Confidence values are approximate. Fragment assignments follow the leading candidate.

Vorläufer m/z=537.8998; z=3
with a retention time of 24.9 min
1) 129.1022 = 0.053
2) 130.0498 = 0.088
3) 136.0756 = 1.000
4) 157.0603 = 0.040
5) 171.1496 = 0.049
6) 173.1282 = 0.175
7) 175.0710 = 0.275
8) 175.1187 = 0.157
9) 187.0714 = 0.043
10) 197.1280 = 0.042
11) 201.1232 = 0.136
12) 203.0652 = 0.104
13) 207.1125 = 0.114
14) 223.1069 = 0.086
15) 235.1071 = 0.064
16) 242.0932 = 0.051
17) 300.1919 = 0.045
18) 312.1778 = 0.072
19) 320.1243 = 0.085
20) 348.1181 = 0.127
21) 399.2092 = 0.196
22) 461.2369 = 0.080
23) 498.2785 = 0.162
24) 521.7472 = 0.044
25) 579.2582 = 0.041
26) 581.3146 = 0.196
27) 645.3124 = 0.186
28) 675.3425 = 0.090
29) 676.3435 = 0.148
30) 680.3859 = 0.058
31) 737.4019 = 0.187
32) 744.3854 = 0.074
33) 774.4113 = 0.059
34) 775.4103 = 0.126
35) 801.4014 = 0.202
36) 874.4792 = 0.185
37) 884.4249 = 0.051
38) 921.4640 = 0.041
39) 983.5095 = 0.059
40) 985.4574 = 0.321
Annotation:
175.1187: y1
312.1778: y2
399.2092: y3
498.2785: y4
645.3124: y5
744.3854: y6
801.4014: y7
203.0652: b2
581.3146: y5-CH4SO
680.3859: y6-CH4SO
737.4019: y7-CH4SO
985.4574: y8-H2O
521.7472: y9-H2O^2
579.2582: y10-H2O^2
348.1181: b3-H2O
175.0710: a2
187.0714: internal AD
207.1125: internal YA-CO
235.1071: internal YA
136.0756: immonium Y
Best candidate: DSYADGW(+15.99)GVM(+15.99)VSHR
Assignment confidence: medium, 70%
Also possible: none in contention
Neutral mass: 1610.678 Da

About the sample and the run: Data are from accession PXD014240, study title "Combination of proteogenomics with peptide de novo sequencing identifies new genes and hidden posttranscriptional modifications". The sample comes from Sordaria macrospora. Recorded for this sample: strain: R19027 (wild type); genotype: wild type; genome: PRJNA391581; material: mycelium; time: 7 days; medium: BMM liquid medium; method: trypsin digestion, pH 8. Protein cleavage by trypsin.